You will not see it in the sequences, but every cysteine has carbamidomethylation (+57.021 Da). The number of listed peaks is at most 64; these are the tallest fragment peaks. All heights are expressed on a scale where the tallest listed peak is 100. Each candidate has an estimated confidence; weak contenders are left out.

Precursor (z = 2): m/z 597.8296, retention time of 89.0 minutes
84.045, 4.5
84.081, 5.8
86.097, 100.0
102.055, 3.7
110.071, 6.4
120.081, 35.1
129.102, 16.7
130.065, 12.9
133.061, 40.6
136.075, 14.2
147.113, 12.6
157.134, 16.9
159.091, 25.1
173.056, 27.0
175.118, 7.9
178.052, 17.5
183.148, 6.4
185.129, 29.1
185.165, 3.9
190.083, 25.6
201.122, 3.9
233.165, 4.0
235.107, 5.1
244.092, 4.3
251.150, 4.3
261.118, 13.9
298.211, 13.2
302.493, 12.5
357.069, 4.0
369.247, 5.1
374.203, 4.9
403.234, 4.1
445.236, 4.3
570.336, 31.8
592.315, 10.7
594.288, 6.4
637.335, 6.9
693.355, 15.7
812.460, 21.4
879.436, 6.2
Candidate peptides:
  ALLAYAFALAGN 99%
Formula: C57H87N13O15; Theoretical neutral mass: 1193.6445 Da; Explained intensity: 60%; Peptide ends: one end was not made by the enzyme; Residues the ladder does not order: A1-L2, Y5-A6
Ions assigned: 86.097 (L/I immonium), 120.081 (F immonium), 133.061 (y1), 136.075 (Y immonium), 157.134 (a2), 173.056 (y2-NH3), 185.129 (b2), 190.083 (y2), 235.107 (int AY), 244.092 (y3-NH3), 261.118 (y3), 298.211 (b3), 369.247 (b4), 374.203 (y4), 403.234 (int AFAL), 445.236 (y5), 592.315 (y6)

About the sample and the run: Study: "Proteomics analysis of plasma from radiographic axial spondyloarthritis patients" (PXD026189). The origin of the sample is Homo sapiens. Sample details: material: depleted plasma; treatment: adalimumab; clinical group: axial spondyloarthritis, responder. Digested with trypsin. The data come from Q Exactive HF.